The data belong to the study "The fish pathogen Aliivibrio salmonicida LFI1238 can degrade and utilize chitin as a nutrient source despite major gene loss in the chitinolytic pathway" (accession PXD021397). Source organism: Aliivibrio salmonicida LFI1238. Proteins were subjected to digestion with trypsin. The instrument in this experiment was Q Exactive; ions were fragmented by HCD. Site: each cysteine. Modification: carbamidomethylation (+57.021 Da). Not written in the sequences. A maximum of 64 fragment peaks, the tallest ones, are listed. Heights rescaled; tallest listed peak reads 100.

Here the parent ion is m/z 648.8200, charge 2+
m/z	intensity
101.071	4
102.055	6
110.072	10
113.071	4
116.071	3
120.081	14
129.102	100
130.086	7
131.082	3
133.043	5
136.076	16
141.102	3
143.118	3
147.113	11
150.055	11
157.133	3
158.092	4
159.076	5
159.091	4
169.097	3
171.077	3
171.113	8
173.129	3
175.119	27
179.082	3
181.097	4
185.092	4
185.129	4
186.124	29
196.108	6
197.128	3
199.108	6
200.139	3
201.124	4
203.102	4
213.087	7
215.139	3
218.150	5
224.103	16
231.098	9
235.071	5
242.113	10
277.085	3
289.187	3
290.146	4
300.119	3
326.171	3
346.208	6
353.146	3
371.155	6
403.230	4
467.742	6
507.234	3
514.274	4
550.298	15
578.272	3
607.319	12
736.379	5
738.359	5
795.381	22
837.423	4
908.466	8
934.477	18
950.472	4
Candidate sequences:
#1 ASTELGMGGFGAAK, probability 99%
Mods: none
Molecular formula: C55H89N15O19S
Precursor error: +5.7 ppm
Share of listed intensity explained: 46%
From protein: 3-oxoacyl-[acyl-carrier-protein] synthase 2 (fabF, B6EJ01)
Position in protein: 194-207
Neutral mass: 1295.625 Da
Residues whose order the peaks leave open: A1-S2, T3-E4, G9-F10
Peak labels: {"147.11": "y1", "218.15": "y2", "289.19": "y3", "346.21": "y4", "550.30": "y6", "607.32": "y7", "738.36": "y8", "795.38": "y9", "908.47": "y10", "159.08": "b2", "129.10": "y1-H2O", "130.09": "y1-NH3", "200.14": "y2-H2O", "201.12": "y2-NH3", "242.11": "b3-H2O", "371.16": "b4-H2O", "131.08": "a2", "102.06": "E immonium", "120.08": "F immonium"}